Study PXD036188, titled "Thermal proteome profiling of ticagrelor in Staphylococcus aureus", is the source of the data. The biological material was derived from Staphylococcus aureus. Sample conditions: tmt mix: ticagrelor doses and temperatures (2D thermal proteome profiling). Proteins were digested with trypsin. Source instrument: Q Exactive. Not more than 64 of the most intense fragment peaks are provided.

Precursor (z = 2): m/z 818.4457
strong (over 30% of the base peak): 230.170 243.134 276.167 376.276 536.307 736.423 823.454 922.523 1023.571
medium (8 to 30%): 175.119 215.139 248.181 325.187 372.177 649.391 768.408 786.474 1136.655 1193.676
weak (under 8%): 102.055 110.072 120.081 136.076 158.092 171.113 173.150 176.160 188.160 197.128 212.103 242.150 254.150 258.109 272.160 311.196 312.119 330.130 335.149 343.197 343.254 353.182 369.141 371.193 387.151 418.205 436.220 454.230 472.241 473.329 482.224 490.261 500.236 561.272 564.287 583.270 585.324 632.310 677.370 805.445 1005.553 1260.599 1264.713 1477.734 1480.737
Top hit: LEEAGLTVSSLC[Carbamidomethyl]K[TMT6plex] [high]
PTMs: carbamidomethylation on C12 and a TMT 6/10/11-plex tag on K13 | Calculated monoisotopic mass: 1634.8752 Da | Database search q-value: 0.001 | Protein: Xanthine phosphoribosyltransferase (xpt, Q99WJ1) | Protein positions: 165-177 | Protein's organism: Staphylococcus aureus | Order taken from the database: L1-E2
Annotation:
376.276 → y1
536.307 → y2
649.391 → y3
736.423 → y4
823.454 → y5
922.523 → y6
1023.571 → y7
1136.655 → y8
1193.676 → y9
1264.713 → y10
243.134 → b2
372.177 → b3
500.236 → b5
805.445 → y5-H2O
1005.553 → y7-H2O
482.224 → b5-H2O
215.139 → a2
472.241 → a5
171.113 → GL internal
242.150 → AGL internal
254.150 → GLT-H2O internal
258.109 → EAG internal
272.160 → GLT internal
312.119 → EEA-H2O internal
330.130 → EEA internal
343.197 → AGLT internal
371.193 → EAGL internal
387.151 → EEAG internal
102.055 → Imm-E
230.170 → tag ion